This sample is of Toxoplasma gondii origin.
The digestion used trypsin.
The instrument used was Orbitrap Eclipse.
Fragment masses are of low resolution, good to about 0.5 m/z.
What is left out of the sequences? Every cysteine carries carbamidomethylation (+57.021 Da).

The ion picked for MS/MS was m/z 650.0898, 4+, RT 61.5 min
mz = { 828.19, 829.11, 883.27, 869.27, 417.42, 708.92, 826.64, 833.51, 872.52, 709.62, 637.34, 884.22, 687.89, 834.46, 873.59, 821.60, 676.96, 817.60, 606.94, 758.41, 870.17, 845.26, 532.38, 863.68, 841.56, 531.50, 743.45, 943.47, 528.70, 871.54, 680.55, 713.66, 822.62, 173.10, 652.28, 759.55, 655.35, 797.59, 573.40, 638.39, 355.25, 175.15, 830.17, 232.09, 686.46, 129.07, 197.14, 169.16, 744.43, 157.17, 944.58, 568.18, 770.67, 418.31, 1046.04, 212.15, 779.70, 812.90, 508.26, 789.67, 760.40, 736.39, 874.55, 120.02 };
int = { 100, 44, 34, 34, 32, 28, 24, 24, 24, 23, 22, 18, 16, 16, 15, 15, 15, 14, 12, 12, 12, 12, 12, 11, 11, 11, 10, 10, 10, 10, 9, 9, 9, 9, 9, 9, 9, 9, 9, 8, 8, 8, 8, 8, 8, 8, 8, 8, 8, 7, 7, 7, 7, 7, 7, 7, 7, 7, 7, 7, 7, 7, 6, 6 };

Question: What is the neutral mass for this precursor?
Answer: The neutral mass is 2596.330 Da, from (m/z − 1.00728) × 4.

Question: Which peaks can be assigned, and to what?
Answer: 175.15 is y1, 508.26 is y4, 637.34 is y5, 736.39 is y6, 833.51 is y7, 417.42 is y7++, 779.70 is y14++, 828.19 is y15++, 863.68 is y16++, 573.40 is b5, 686.46 is b6, 743.45 is b7, 872.52 is b8, 943.47 is b9, 826.64 is b16++, 883.27 is b17++, 157.17 is y1-H2O, 770.67 is y14-H2O++, 817.60 is b16-H2O++, 638.39 is y5 M+1, 834.46 is y7 M+1, 873.59 is b8 M+1, 944.58 is b9 M+1

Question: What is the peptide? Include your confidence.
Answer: TRAEDLGEAPLSRPASIPVEMTTR (almost certain, 99%)

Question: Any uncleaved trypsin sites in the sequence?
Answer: After R2; 1 in total.

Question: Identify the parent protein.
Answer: Uncharacterized protein (TGME49_246940, A0A125YH80), residues 59 to 82.

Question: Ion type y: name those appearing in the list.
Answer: y1, y4, y5, y6, y7, y14, y15 and y16.

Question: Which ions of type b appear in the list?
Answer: b5, b6, b7, b8, b9, b16 and b17.